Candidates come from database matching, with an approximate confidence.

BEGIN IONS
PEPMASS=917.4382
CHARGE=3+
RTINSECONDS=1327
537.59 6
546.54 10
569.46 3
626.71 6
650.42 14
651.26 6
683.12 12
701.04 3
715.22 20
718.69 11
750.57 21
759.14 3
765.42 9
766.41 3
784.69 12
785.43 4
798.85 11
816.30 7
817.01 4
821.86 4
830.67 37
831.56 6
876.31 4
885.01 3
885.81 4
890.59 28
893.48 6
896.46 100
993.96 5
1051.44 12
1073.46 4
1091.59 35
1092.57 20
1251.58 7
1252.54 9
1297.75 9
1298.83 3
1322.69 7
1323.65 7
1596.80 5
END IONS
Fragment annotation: 650.42: y3 | 765.42: y4 | 893.48: y5 | 1091.59: y7 | 546.54: y7++ | 1251.58: y8 | 1322.69: y9 | 569.46: b5++ | 715.22: b7++ | 750.57: b8++ | 830.67: b9++ | 1051.44: b13++ | 1596.80: y11-NH3 | 798.85: y11-NH3++ or y11-H2O++ | 651.26: y3 isotope | 766.41: y4 isotope | 1092.57: y7 isotope | 1323.65: y9 isotope
Possible peptides:
* (tmt)-K(tmt)ENC(cam)M(ox)YQAC(cam)PTQDC(cam)NK(tmt)	99%
Modifications: a TMT 6/10/11-plex tag on the N-terminus, a TMT 6/10/11-plex tag on K1, carbamidomethylation on C4, oxidation on M5, carbamidomethylation on C9, carbamidomethylation on C14 and a TMT 6/10/11-plex tag on K16 | Molecular formula: C104[13C]12H187N28[15N]3O37S4 | Precursor mass error: +1.0 ppm | Bond coverage: 7 of 15 | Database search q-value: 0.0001 | Source protein: Replication protein A 70 kDa DNA-binding subunit (RPA1, P27694) | Position in protein: 473-488 | Taxon: Homo sapiens | Order not fixed by the main ion series: K1-M5, Y6-Q7, P10-T11, C14-K16

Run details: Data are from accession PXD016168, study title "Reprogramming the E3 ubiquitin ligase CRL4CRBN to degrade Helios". Sample origin: Homo sapiens. Digestion protease: trypsin. The mass spectrometer used was Orbitrap Fusion Lumos, with CID as the fragmentation method. Fragment tolerance: 0.5 m/z.